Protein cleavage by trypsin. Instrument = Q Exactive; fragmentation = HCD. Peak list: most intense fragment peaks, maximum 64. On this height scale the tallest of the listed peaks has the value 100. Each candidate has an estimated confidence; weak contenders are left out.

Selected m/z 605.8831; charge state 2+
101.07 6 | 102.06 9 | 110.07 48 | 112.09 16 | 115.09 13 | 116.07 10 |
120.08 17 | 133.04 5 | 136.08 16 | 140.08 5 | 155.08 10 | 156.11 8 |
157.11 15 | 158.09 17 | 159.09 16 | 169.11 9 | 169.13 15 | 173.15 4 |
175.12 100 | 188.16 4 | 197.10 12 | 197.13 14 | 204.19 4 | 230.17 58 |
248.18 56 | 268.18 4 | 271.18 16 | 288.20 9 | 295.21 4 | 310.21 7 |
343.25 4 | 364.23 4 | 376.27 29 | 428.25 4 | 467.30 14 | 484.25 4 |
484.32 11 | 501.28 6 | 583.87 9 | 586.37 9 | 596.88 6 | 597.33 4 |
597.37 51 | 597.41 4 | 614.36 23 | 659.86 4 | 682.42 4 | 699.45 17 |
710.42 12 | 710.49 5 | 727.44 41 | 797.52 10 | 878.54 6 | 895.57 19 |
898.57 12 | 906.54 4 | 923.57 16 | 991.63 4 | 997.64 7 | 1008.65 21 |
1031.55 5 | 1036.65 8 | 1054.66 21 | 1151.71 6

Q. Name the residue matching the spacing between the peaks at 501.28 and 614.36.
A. The match is leucine or isoleucine (L/I): gap 113.08, residue mass 113.08.

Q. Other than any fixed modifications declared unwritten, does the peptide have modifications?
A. No.

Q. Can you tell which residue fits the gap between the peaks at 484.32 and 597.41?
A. The peaks are 113.09 apart, matching leucine or isoleucine (L/I) with residue mass 113.08.

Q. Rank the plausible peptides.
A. RGVTSILPVLR
Assignment confidence: high, 99%

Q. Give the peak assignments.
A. 175.12 is y1 | 597.37 is parent-NH3^2+ | 727.44 is b7 | 614.36 is b6 | 1054.66 is y10 | 1008.65 is a10 | 895.57 is a9 | 158.09 is y1-NH3 | 699.45 is a7 | 271.18 is y2-NH3 | 112.09 is immonium R-NH3 | 923.57 is b9 | 169.13 is int(PV-CO) | 157.11 is y1-H2O | 467.30 is y4-NH3 | 197.13 is int(PV) | 710.42 is b7-NH3 | 197.10 is b2-NH3 | 898.57 is y8 | 484.32 is y4 | 797.52 is y7 | 586.37 is a6 | 288.20 is y2 | 1036.65 is b10 | 997.64 is y9 | 310.21 is int(LPV) | 501.28 is b5 | 596.88 is parent-H2O^2+ | 710.49 is y6 | 597.33 is b6-NH3 | 597.41 is y5 | 484.25 is b5-NH3 | 906.54 is b9-NH3 | 364.23 is b7^2+

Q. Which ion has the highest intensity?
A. m/z: 175.12 | Ion: y1 | Description: the last residue (R), charge 1+

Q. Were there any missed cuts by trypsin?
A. 1 (after R1).